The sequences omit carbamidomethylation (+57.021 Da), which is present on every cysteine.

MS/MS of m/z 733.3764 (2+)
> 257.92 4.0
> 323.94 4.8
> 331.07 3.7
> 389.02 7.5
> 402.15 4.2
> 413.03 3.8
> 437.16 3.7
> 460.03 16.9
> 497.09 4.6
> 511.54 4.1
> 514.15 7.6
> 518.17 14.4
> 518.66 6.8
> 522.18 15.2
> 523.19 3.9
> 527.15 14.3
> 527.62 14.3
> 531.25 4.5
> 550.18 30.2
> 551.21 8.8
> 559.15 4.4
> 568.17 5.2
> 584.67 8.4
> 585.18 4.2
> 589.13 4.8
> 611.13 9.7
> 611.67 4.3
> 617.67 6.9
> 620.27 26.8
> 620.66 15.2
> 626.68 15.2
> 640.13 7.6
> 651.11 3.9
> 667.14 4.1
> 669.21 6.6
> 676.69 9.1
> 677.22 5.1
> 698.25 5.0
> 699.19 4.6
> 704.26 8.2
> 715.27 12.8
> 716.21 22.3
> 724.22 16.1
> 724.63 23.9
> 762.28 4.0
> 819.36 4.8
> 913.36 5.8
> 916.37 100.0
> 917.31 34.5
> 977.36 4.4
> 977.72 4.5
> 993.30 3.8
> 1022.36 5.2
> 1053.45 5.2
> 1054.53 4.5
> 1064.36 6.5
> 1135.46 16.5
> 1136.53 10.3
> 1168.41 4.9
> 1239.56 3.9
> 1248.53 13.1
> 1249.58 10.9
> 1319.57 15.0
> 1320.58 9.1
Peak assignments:
y3	331.07
y4	402.15
y7	704.26
y8	819.36
y9	916.37
y10	1053.45
y11	1168.41
y11^2	584.67
y12	1239.56
y12^2	620.27
y13^2	676.69
b5	550.18
b7	762.28
b9	993.30
b10	1064.36
b11	1135.46
b12	1248.53
b13	1319.57
y10-H2O^2	518.17
a5	522.18
y10^2 or y6-NH3	527.15
parent-H2O^2	724.63
b5 M+1	551.21
y9 M+1	917.31
b11 M+1	1136.53
b12 M+1	1249.58
b13 M+1	1320.58
Proposed peptides:
#1 LLADHPDCAAALAK (secure, 99%)
Modifications: only the fixed ones; Molecular formula: C63H104N18O20S; Theoretical neutral mass: 1464.7395 Da; Share of listed intensity explained: 60%; Cleavages seen: 12 of 13; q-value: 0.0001; Precursor neutral mass: 1464.738 Da

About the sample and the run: The sample under study is from Rhizobium cf. leguminosarum. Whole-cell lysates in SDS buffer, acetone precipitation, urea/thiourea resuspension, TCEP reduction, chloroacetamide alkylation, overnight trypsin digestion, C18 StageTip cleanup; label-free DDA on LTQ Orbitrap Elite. Conditions of this sample: material: whole cell lysate; treatment: sulfoquinovose. The protease here was trypsin. Which instrument and fragmentation? LTQ Orbitrap Elite and CID. Expect fragment mass errors of up to 0.5 m/z.